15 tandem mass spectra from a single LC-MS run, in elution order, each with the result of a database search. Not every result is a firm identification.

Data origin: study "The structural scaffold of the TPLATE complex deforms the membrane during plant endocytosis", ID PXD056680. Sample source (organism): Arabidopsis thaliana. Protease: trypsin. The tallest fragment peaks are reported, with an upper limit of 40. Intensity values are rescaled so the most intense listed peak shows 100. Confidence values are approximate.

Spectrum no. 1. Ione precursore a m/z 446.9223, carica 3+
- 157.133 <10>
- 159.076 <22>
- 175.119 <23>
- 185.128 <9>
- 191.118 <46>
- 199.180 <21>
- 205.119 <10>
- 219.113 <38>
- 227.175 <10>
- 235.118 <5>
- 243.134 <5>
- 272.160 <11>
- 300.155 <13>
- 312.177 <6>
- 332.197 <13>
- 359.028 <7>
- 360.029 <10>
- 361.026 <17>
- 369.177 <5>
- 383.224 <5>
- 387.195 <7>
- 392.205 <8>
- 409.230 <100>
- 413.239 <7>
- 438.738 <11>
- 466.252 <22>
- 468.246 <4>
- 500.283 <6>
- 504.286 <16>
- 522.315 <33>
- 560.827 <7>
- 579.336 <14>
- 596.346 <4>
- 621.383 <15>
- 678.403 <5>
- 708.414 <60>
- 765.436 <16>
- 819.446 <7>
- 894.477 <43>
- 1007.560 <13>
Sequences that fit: {"FAILE[Carbamidomethyl]SVLPHR": "65%"}
What each peak is: 409.230 y_3; 708.414 y_6; 191.118 a_2; 894.477 y_7; 219.113 b_2; 522.315 y_4; 175.119 y_1; 199.180 int IL-CO; 504.286 y_8 2+; 621.383 y_5; 300.155 int LE[Carbamidomethyl]; 332.197 b_3; 1007.560 y_8; 438.738 y_7-H2O 2+; 272.160 int LE[Carbamidomethyl]-CO; 205.119 y_3 2+; 157.133 int AI-CO; 227.175 int IL; 185.128 int AI; 392.205 y_3-NH3; 560.827 y_9 2+; 413.239 int ILE[Carbamidomethyl]; 312.177 y_2; 235.118 int PH; 596.346 y_10 2+

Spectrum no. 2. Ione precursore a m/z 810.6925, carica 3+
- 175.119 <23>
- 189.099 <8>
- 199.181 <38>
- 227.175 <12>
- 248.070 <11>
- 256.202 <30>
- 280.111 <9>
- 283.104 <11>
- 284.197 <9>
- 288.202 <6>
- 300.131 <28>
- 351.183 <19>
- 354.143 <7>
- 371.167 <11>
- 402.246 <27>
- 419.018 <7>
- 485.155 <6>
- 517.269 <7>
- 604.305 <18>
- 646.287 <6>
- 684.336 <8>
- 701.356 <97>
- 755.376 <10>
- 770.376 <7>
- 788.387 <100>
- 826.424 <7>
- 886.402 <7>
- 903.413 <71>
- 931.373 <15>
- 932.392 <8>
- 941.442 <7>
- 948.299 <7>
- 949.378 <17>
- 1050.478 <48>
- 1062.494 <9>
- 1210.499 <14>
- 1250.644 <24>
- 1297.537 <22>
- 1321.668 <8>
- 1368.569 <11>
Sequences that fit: {"[Carbamidomethyl]-LISDC[Carbamidomethyl]SSEIASC[Carbamidomethyl]FDSPSDNLR": "45%", "LISD[Carbamidomethyl]C[Carbamidomethyl]SSEIASC[Carbamidomethyl]FDSPSDNLR": "15%", "LISDC[Carbamidomethyl]SSE[Carbamidomethyl]IASC[Carbamidomethyl]FDSPSDNLR": "5%"}
Positional isomers that this scan does not fully resolve.
What each peak is, taking the likeliest candidate: 788.387 y_7; 701.356 y_6; 903.413 y_8; 1050.478 y_9; 256.202 a_2; 402.246 y_3; 175.119 y_1; 1297.537 y_11; 351.183 y_6 2+; 604.305 y_5; 949.378 b_8; 931.373 b_8-H2O; 1210.499 y_10; 1368.569 y_12; 248.070 int C[Carbamidomethyl]S; 284.197 b_2; 1062.494 b_9; 684.336 y_6-NH3; 517.269 y_4; 770.376 y_7-H2O; 886.402 y_8-NH3; 288.202 y_2; 646.287 b_5

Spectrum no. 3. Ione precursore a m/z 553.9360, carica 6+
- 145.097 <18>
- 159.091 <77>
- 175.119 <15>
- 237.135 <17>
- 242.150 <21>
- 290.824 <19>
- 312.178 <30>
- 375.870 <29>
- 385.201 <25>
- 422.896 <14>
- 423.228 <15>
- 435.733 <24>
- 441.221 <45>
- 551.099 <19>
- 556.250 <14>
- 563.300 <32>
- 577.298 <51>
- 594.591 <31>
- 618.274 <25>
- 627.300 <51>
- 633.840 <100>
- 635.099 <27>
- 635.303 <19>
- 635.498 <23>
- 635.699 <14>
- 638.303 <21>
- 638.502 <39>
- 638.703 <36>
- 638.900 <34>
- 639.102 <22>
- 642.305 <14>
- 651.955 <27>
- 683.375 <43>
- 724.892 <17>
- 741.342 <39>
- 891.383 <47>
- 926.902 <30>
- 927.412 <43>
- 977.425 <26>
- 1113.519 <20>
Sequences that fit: {"IQVHPTH[Carbamidomethyl]PWLVTADDSDHVSVWNWEHR": "35%", "IQVH[Carbamidomethyl]PTHPWLVTADDSDHVSVWNWEHR": "35%"}
Positional isomers that this scan does not fully resolve.
What each peak is, taking the likeliest candidate: 633.840 b_10 2+; 159.091 imm(W); 627.300 y_4; 577.298 b_9 2+; 891.383 y_14 2+; 441.221 y_3; 683.375 b_11 2+; 741.342 y_5; 594.591 y_14 3+; 312.178 y_2; 926.902 y_15 2+; 651.955 y_16 3+; 977.425 y_16 2+; 385.201 b_9 3+; 618.274 y_15 3+; 435.733 b_7 2+; 242.150 b_2; 1113.519 y_8; 290.824 b_7 3+; 551.099 precursor-NH3 6+; 724.892 b_12-H2O 2+; 237.135 int VH; 175.119 y_1; 423.228 b_10 3+ iso1; 422.896 b_10 3+; 556.250 y_13 3+

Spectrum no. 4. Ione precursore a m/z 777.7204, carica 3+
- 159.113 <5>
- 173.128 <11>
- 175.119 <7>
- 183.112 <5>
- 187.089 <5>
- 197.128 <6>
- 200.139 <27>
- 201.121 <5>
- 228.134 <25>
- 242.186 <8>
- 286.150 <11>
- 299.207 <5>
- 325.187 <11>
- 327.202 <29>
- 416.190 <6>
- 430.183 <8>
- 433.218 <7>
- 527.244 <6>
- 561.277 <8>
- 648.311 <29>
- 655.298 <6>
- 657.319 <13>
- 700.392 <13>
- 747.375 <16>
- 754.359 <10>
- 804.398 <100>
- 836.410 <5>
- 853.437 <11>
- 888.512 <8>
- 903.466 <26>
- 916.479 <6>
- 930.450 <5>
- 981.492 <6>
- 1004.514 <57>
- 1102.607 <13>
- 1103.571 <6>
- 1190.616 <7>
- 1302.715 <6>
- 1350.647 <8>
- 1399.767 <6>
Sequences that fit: {"NLVSQDPVQC[Carbamidomethyl]SVTVGVSQFE[Dehydrated]R": "90%"}
PTMs: carbamidomethylation on C10 and dehydration on E20
Calculated monoisotopic mass: 2330.1325 Da
Precursor error: +2.9 ppm
Cleavages seen: 16 of 20
Residues whose order the peaks leave open: N1-L2, S4-D6, P7-V8
What each peak is: 804.398 y_7; 1004.514 y_9; 327.202 b_3; 648.311 y_5; 200.139 a_2; 903.466 y_8; 228.134 b_2; 747.375 y_6; 657.319 b_6; 325.187 int PVQ; 853.437 b_8; 286.150 y_2; 173.128 int VT-CO; 561.277 y_4; 1350.647 y_12; 175.119 y_1; 1190.616 y_11; 433.218 y_3; 1103.571 y_10; 416.190 y_3-NH3; 197.128 int PV; 981.492 b_9; 201.121 int VT; 183.112 int VT-H2O; 836.410 b_8-NH3; 299.207 a_3

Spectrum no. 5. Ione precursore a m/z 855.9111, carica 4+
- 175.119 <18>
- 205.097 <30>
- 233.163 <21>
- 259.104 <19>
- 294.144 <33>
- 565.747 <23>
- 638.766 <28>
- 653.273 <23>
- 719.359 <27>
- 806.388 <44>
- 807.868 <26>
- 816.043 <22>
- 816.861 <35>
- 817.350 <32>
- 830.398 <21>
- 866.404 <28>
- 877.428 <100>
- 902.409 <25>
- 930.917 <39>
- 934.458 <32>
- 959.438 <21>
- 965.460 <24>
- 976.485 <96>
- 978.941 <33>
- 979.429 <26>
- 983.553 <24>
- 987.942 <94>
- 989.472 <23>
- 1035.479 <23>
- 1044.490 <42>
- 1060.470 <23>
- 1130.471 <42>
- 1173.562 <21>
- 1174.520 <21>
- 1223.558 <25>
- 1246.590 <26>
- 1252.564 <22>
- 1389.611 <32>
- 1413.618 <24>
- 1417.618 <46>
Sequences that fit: {"EAAGISH[Carbamidomethyl]EDSHIVNDVENISGNVVASNETLDK": "15%", "EAAGISHEDSH[Carbamidomethyl]IVNDVENISGNVVASNETLDK": "15%"}
Positional isomers that this scan does not fully resolve.
What each peak is, taking the likeliest candidate: 877.428 y_8; 976.485 y_9; 987.942 b_18 2+; 806.388 y_7; 1044.490 b_19 2+; 930.917 b_17 2+; 816.861 b_15 2+; 978.941 b_18-H2O 2+; 866.404 b_16 2+; 719.359 y_6; 807.868 b_15-H2O 2+; 979.429 b_18-NH3 2+; 1035.479 b_19-H2O 2+; 259.104 int SGN

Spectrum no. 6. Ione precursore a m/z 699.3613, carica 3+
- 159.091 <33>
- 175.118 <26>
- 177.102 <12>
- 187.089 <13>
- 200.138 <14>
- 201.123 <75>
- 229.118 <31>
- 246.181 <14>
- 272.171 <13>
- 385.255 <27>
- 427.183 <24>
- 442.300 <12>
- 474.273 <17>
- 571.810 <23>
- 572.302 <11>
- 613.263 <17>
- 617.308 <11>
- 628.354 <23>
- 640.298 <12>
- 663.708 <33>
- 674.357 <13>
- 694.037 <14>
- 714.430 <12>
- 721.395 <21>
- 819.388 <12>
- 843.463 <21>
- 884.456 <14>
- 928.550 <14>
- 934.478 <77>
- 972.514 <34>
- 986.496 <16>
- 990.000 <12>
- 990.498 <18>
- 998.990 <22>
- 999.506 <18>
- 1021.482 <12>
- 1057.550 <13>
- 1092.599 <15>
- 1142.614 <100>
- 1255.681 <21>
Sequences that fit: {"VETD[Dehydrated]IDWLGIEESNKPIR": "40%", "VETDID[Dehydrated]WLGIEESNKPIR": "30%", "VET[Dehydrated]DIDWLGIEESNKPIR": "20%"}
Positional isomers that this scan does not fully resolve.
What each peak is, taking the likeliest candidate: 1142.614 y_10; 934.478 y_16 2+; 201.123 a_2; 972.514 y_8; 159.091 imm(W); 229.118 b_2; 385.255 y_3; 175.118 y_1; 427.183 b_4; 571.810 y_10 2+; 628.354 y_11 2+; 998.990 y_17 2+; 721.395 y_12 2+; 843.463 y_7; 1255.681 y_11; 990.498 y_17-NH3 2+; 714.430 y_6; 990.000 y_17-H2O 2+

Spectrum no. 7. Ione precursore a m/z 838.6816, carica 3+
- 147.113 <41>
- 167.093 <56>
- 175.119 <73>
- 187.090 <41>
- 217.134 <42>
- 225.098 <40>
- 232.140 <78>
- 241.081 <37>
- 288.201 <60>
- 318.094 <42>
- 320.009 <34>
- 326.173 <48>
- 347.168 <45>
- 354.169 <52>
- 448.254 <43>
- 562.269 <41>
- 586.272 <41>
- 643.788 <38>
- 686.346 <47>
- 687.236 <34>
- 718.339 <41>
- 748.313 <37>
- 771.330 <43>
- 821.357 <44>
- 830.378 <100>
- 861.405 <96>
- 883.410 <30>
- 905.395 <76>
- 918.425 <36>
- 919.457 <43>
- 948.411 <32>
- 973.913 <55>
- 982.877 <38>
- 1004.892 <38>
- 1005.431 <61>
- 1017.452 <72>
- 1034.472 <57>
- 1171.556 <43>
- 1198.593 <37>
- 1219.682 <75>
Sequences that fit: {"DSDYSHGFGFDDHDPFGST[Dehydrated]GPFK": "20%", "DSDYSHGFGFDDHDPFGS[Dehydrated]TGPFK": "15%"}
Positional isomers that this scan does not fully resolve.
What each peak is, taking the likeliest candidate: 905.395 y_17 2+; 1017.452 y_19 2+; 973.913 y_18 2+; 448.254 y_4; 1171.556 y_11; 771.330 y_21 3+; 919.457 y_9; 318.094 b_3; 147.113 y_1; 586.272 y_11 2+; 643.788 y_12 2+; 687.236 b_6-H2O

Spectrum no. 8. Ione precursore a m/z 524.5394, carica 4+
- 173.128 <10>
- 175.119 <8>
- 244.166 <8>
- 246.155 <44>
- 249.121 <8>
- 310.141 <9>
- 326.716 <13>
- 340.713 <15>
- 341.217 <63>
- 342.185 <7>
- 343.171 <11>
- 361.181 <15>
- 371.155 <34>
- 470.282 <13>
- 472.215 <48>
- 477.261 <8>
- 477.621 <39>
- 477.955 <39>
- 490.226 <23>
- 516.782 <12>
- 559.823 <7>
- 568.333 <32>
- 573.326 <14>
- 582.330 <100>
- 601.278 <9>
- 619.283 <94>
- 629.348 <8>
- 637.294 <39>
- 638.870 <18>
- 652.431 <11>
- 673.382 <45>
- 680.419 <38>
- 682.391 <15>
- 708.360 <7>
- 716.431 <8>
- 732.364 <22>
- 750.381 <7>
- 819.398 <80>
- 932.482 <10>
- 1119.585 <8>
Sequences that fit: none found

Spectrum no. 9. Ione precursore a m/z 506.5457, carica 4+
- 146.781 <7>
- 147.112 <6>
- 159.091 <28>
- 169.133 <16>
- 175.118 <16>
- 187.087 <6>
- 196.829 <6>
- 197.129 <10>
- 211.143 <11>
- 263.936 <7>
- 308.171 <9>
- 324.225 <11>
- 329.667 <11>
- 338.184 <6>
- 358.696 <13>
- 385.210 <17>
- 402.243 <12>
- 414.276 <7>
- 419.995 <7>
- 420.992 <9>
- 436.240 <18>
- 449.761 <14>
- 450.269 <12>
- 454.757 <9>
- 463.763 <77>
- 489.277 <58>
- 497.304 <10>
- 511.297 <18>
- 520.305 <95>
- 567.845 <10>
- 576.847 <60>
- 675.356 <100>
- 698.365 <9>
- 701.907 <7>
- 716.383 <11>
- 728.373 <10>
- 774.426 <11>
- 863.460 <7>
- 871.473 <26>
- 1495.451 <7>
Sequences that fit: {"H[Carbamidomethyl]LGLHTPIIIPVWSQVR": "45%", "HLGLH[Carbamidomethyl]TPIIIPVWSQVR": "15%", "[Carbamidomethyl]-HLGLHTPIIIPVWSQVR": "5%", "[Carbamidomethyl]-HIGIHTPIIIPVWSQVR": "5%"}
What each peak is, taking the likeliest candidate: 675.356 y_5; 520.305 b_9 2+; 463.763 b_8 2+; 576.847 b_10 2+; 489.277 y_4; 159.091 imm(W); 871.473 y_7; 511.297 b_9-H2O 2+; 436.240 y_7 2+; 169.133 int PV-CO; 175.118 y_1; 358.696 b_6 2+; 402.243 y_3; 450.269 b_12 3+; 329.667 y_5-NH3 2+; 774.426 y_6; 324.225 int PII; 211.143 int PI; 716.383 b_6; 567.845 b_10-H2O 2+; 197.129 int PV; 308.171 b_2; 454.757 b_8-H2O 2+; 698.365 b_6-H2O; 338.184 y_5 2+

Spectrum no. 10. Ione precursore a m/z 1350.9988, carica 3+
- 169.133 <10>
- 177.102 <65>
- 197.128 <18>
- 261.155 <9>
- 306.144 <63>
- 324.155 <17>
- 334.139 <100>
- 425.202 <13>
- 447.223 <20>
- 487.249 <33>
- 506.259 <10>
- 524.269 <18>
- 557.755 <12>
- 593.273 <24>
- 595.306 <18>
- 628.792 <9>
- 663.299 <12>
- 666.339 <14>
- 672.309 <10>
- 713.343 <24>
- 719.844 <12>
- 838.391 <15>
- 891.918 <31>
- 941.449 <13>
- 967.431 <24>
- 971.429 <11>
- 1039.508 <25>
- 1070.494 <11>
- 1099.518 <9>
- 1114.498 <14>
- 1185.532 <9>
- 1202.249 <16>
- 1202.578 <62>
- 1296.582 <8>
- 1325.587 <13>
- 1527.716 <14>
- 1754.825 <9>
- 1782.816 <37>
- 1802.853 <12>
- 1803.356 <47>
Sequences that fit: {"[Carbamidomethyl]-FELPPETVAAGDEFAASLAPVVPESEQLKEEPEPENK": "30%", "FE[Carbamidomethyl]LPPETVAAGDEFAASLAPVVPESEQLKEEPEPENK": "5%"}
Positional isomers that this scan does not fully resolve.
What each peak is, taking the likeliest candidate: 334.139 b_2; 177.102 a_1; 306.144 a_2; 1202.578 y_34 3+ iso1; 1803.356 y_34 2+ iso1; 1782.816 y_15; 487.249 y_4; 891.918 y_15 2+; 1039.508 y_18 2+; 713.343 y_6; 447.223 b_3; 197.128 int PV; 524.269 int PPETV; 595.306 int PPETVA; 324.155 int PPE; 1202.249 y_34 3+; 425.202 int PPET; 941.449 y_16 2+; 1802.853 y_34 2+; 971.429 y_8; 169.133 int PV-CO; 1099.518 y_9; 261.155 y_2

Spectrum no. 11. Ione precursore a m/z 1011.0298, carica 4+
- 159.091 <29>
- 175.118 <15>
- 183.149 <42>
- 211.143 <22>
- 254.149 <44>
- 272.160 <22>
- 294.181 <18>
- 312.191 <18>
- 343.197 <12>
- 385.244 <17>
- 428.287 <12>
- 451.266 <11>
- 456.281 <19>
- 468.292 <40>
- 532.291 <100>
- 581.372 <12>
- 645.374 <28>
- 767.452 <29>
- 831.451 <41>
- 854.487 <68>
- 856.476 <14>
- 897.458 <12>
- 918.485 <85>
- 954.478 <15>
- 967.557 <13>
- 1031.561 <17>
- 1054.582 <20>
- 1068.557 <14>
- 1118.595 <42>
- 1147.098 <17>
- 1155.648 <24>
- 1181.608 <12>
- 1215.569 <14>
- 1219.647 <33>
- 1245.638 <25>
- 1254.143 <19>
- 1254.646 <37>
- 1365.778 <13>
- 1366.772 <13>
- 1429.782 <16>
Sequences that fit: {"GTLLAWDVSTE[Carbamidomethyl]RPNMIGITQVGSQPITSISWLPM[Oxidation]LR": "20%", "GTLLAWDVSTERPNM[Carbamidomethyl]IGITQVGSQPITSISWLPM[Oxidation]LR": "10%", "GTLLAWD[Carbamidomethyl]VSTERPNMIGITQVGSQPITSISWLPM[Oxidation]LR": "5%"}
Positional isomers that this scan does not fully resolve.
What each peak is, taking the likeliest candidate: 532.291 y_4; 918.485 y_7; 854.487 y_7-CH4SO; 254.149 b_3-H2O; 183.149 int PI-CO; 1118.595 y_9; 831.451 y_6; 468.292 y_4-CH4SO; 1219.647 y_10; 159.091 imm(W); 767.452 y_6-CH4SO; 645.374 y_5; 1155.648 y_10-CH4SO; 211.143 int PI; 272.160 b_3; 456.281 b_5; 294.181 int PIT-H2O; 312.191 int PIT; 385.244 b_4; 1031.561 y_8; 1429.782 y_12; 175.118 y_1; 1366.772 y_12-CH4SO iso1; 1365.778 y_12-CH4SO; 581.372 y_5-CH4SO; 428.287 a_5; 343.197 int ITQ

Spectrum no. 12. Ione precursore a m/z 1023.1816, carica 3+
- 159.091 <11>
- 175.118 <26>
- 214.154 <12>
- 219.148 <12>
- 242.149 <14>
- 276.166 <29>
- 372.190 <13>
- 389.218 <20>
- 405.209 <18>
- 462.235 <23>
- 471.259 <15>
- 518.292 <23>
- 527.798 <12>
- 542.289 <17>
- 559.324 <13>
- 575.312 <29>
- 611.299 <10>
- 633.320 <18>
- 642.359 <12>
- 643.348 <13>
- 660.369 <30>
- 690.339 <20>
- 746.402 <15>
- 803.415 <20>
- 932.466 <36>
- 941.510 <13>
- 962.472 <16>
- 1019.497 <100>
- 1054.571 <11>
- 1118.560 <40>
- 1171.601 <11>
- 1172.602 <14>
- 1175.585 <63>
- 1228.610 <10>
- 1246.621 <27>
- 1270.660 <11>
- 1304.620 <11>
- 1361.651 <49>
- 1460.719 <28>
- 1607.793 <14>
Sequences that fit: {"QLFVATPTTIEC[Carbamidomethyl]VFVDAGVSE[Carbamidomethyl]IDIETR": "50%", "QLFVATPTTIEC[Carbamidomethyl]VFVDAGVSEIDIE[Carbamidomethyl]TR": "10%", "QLFVATPTTIEC[Carbamidomethyl]VFVDAGVSEID[Carbamidomethyl]IETR": "10%"}
Positional isomers that this scan does not fully resolve.
What each peak is, taking the likeliest candidate: 1019.497 y_8; 1175.585 y_10; 1118.560 y_9; 932.466 y_7; 660.369 b_6; 276.166 y_2; 1246.621 y_11; 175.118 y_1; 518.292 y_4; 389.218 b_3; 405.209 y_3; 633.320 y_5; 542.289 b_5-NH3; 471.259 b_4-NH3; 746.402 y_6; 242.149 b_2; 1607.793 b_14; 941.510 b_9-H2O; 643.348 b_6-NH3; 372.190 b_3-NH3; 559.324 b_5; 214.154 a_2; 642.359 b_6-H2O; 1228.610 y_11-H2O

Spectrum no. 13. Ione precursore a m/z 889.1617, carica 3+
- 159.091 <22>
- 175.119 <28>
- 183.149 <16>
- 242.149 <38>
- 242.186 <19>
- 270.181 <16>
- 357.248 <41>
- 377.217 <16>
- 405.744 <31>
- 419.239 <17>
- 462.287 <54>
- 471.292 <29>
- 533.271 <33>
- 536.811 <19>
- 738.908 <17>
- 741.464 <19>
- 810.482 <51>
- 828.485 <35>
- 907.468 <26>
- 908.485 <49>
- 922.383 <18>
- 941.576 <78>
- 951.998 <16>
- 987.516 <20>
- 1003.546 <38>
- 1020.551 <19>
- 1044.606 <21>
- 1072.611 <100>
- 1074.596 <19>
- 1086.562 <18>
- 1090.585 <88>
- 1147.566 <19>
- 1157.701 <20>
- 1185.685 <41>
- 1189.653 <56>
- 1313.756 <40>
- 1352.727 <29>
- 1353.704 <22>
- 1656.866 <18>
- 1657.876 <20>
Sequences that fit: {"RISGTLLSLMIQYVSNPD[Dehydrated]LPQPLK": "40%"}
What each peak is: 1072.611 b_10; 1090.585 y_10; 941.576 b_9; 1189.653 y_11; 462.287 b_9-H2O 2+; 810.482 b_8-H2O; 1185.685 b_11; 357.248 y_3; 1313.756 b_12; 1003.546 y_9; 242.149 int IQ; 828.485 b_8; 533.271 int PD[Dehydrated]LPQ; 405.744 b_8-H2O 2+; 1352.727 y_12; 471.292 b_9 2+; 1157.701 a_11; 242.186 y_2-H2O; 536.811 b_10 2+; 741.464 b_7; 738.908 b_13 2+

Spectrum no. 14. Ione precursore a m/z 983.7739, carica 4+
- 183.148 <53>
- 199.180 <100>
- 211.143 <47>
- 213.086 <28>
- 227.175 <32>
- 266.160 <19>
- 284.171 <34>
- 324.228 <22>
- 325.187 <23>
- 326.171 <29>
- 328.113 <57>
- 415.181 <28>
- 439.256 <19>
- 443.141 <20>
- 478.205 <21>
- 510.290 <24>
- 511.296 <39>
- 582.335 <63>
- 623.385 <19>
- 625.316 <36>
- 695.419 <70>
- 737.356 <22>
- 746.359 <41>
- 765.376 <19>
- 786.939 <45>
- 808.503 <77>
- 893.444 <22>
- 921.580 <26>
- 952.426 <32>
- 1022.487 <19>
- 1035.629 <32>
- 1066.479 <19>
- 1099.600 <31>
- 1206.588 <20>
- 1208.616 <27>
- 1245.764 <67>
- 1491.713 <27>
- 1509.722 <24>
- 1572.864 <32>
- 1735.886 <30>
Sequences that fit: {"LIW[Oxidation]TIAEHIDLEGLDPLLADDPDDPLNIIIANIHK": "30%", "LIWTIAEH[Oxidation]IDLEGLDPLLADDPDDPLNIIIANIHK": "5%"}
Positional isomers that this scan does not fully resolve.
What each peak is, taking the likeliest candidate: 199.180 a_2; 808.503 y_7; 695.419 y_6; 1245.764 y_11; 582.335 y_5; 328.113 int DDP; 183.148 int PL-CO; 211.143 int PL; 786.939 y_14 2+; 511.296 y_4; 625.316 int PLLADD; 284.171 y_2; 1572.864 y_14; 1035.629 y_9; 227.175 b_2; 1735.886 b_15; 326.171 int LDP; 415.181 int DLEG; 213.086 int DP; 1208.616 b_10; 921.580 y_8; 510.290 int PLLAD; 325.187 int PLN; 324.228 int PLL; 893.444 y_16-NH3 2+; 443.141 int DDPD; 266.160 y_2-H2O; 439.256 int LDPL; 623.385 y_11 2+

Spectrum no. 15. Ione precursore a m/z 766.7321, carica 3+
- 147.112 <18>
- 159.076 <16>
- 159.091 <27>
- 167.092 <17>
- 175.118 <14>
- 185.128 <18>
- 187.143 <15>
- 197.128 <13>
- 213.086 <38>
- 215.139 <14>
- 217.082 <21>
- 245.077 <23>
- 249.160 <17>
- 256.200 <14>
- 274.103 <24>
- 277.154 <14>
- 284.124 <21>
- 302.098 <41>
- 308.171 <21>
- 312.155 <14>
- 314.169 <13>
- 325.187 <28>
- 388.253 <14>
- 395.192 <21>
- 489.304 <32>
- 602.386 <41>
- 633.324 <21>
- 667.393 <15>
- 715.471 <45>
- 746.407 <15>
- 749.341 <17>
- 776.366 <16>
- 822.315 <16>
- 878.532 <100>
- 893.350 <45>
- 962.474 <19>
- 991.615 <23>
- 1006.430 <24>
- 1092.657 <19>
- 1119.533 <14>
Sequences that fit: {"[Carbamidomethyl]-DEYDELALAETIYIITAAVK": "40%", "DE[Carbamidomethyl]YDELALAETIYIITAAVK": "15%", "DEYDE[Carbamidomethyl]LALAETIYIITAAVK": "10%", "D[Carbamidomethyl]EYDELALAETIYIITAAVK": "5%"}
Positional isomers that this scan does not fully resolve.
What each peak is, taking the likeliest candidate: 878.532 y_8; 715.471 y_7; 893.350 b_7; 602.386 y_6; 302.098 b_2; 489.304 y_5; 1006.430 b_8; 274.103 a_2; 991.615 y_9; 245.077 int DE; 217.082 int DE-CO; 1092.657 y_10; 185.128 int LA; 147.112 y_1; 249.160 int IY-CO; 822.315 b_6; 187.143 int TI-CO; 215.139 int TI; 277.154 int IY; 388.253 y_4; 197.128 int TI-H2O; 314.169 int ELA